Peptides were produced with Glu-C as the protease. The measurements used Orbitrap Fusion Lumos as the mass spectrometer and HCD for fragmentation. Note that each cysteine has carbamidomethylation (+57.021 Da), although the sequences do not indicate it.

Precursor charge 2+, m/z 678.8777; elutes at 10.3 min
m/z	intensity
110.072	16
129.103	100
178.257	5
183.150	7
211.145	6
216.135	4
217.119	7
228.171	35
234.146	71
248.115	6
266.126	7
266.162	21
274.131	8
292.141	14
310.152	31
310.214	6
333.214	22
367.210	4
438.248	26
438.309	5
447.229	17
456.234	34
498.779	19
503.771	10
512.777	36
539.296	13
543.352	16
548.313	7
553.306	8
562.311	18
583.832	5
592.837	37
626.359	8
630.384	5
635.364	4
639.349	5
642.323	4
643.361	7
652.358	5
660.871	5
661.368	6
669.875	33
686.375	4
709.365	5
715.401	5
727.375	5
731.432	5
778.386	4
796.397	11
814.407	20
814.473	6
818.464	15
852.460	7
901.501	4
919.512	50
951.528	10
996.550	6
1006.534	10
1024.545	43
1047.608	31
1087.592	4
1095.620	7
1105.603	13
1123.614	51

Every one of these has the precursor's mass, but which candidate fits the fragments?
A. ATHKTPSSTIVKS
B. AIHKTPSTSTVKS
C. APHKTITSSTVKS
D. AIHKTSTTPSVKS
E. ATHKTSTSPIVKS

The answer is E. Matches among the b and y ions: 16 for A, 9 for B, 9 for C, 8 for D and 21 for E.

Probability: 99%
Ions assigned:
* 110.072 = imm H
* 183.150 = int PI-CO
* 211.145 = int PI
* 216.135 = y2-H2O
* 217.119 = y2-NH3
* 228.171 = int VK
* 234.146 = y2
* 266.162 = int HK
* 292.141 = b3-H2O
* 310.152 = b3
* 310.214 = int PIV
* 333.214 = y3
* 367.210 = int THK
* 438.248 = b4
* 438.309 = int PIVK
* 447.229 = b9-H2O^2
* 456.234 = b9^2
* 503.771 = b10-H2O^2
* 512.777 = b10^2
* 539.296 = b5
* 543.352 = y5
* 553.306 = b11-H2O^2
* 562.311 = b11^2
* 583.832 = y11-H2O^2
* 592.837 = y11^2
* 626.359 = b12^2
* 630.384 = y6
* 643.361 = y12^2
* 669.875 = prec-H2O^2
* 709.365 = b7-H2O
* 727.375 = b7
* 731.432 = y7
* 796.397 = b8-H2O
* 814.407 = b8
* 818.464 = y8
* 901.501 = y9-H2O
* 919.512 = y9
* 996.550 = a10
* 1006.534 = b10-H2O
* 1024.545 = b10
* 1047.608 = y10
* 1095.620 = a11
* 1105.603 = b11-H2O
* 1123.614 = b11